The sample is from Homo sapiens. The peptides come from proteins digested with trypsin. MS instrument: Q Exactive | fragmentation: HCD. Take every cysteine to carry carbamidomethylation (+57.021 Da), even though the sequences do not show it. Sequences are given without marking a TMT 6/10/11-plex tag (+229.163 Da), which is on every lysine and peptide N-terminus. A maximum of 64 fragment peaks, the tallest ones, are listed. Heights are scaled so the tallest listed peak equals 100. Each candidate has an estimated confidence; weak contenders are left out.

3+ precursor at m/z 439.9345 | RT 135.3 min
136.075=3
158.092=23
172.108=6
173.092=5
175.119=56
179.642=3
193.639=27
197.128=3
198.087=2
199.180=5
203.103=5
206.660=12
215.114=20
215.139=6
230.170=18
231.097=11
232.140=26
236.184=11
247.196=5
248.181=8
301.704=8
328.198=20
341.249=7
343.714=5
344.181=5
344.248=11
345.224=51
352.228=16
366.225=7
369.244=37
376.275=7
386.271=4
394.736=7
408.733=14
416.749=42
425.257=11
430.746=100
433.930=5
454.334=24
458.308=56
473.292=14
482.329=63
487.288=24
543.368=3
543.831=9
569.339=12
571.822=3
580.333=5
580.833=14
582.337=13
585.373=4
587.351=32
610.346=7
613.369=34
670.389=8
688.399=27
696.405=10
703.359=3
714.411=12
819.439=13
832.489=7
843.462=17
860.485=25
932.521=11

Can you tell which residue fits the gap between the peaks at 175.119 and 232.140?
Gap of 57.021 observed, consistent with residue mass 57.021 for glycine (G).

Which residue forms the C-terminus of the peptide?
Arginine, R.

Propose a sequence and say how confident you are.
RLMTEILGR [0.99]

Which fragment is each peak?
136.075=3 none
158.092=23 y1-NH3
172.108=6 none
173.092=5 none
175.119=56 y1
179.642=3 none
193.639=27 b1^2+
197.128=3 none
198.087=2 none
199.180=5 none
203.103=5 internal-TE-CO
206.660=12 none
215.114=20 y2-NH3
215.139=6 none
230.170=18 cleaved tag
231.097=11 internal-TE
232.140=26 y2
236.184=11 none
247.196=5 none
248.181=8 none
301.704=8 none
328.198=20 y3-NH3
341.249=7 none
343.714=5 none
344.181=5 internal-TEI
344.248=11 none
345.224=51 y3
352.228=16 none
366.225=7 b4^2+
369.244=37 none
376.275=7 none
386.271=4 b1
394.736=7 none
408.733=14 none
416.749=42 none
425.257=11 none
430.746=100 b5^2+
433.930=5 precursor-H2O^3+
454.334=24 none
458.308=56 y4
473.292=14 none
482.329=63 b2-NH3
487.288=24 b6^2+
543.368=3 none
543.831=9 b7^2+
569.339=12 y5-H2O
571.822=3 none
580.333=5 none
580.833=14 none
582.337=13 none
585.373=4 none
587.351=32 y5
610.346=7 none
613.369=34 b3-NH3
670.389=8 y6-H2O
688.399=27 y6
696.405=10 none
703.359=3 none
714.411=12 b4-NH3
819.439=13 y7
832.489=7 a5
843.462=17 b5-NH3
860.485=25 b5
932.521=11 y8